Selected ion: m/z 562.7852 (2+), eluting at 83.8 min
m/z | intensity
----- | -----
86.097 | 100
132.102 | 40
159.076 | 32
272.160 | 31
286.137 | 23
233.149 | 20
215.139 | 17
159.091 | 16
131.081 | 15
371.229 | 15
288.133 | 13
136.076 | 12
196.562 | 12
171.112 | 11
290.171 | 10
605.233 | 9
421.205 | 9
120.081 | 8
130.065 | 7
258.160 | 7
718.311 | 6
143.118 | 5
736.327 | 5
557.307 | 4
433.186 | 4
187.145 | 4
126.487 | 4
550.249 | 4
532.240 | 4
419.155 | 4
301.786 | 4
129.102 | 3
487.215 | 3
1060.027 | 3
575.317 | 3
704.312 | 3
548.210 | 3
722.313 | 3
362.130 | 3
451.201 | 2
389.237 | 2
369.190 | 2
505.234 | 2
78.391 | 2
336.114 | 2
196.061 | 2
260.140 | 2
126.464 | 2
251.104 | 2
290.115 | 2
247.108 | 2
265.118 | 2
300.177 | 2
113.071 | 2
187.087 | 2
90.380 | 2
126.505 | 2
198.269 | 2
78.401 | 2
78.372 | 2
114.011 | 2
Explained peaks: 86.097 (imm L/I); 131.081 (internal-GT-CO); 132.102 (y1); 136.076 (imm Y); 143.118 (a2); 159.076 (internal-GT); 159.091 (imm W); 171.112 (b2); 215.139 (y2-H2O); 233.149 (y2); 247.108 (internal-YT-H2O); 260.140 (internal-TW-CO); 265.118 (internal-YT); 272.160 (y3-H2O); 286.137 (b3); 288.133 (internal-TW); 290.171 (y3); 371.229 (y4-H2O); 389.237 (y4); 532.240 (b5-H2O); 550.249 (b5); 557.307 (y5-H2O); 575.317 (y5); 718.311 (b6-H2O); 736.327 (b6)
Ranked matches:
* LGDYTWVGTL (0.99)
Theoretical neutral mass: 1123.5550 Da | Explained intensity: 76% | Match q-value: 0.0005 | From protein: Uncharacterized protein (SMACR_01474, A0A8S8ZUC3) | Position in protein: 187-196 | Species: Sordaria macrospora | Observed mass: 1123.556 Da | Cleavage: one end was not made by the enzyme

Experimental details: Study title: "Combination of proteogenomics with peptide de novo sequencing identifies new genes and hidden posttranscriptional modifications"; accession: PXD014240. Source species: Sordaria macrospora. The sample: strain: R19027 (wild type); genotype: wild type; genome: PRJNA391581; material: mycelium; time: 7 days; medium: BMM liquid medium; method: trypsin digestion, pH 8. Proteins were cut into peptides with trypsin.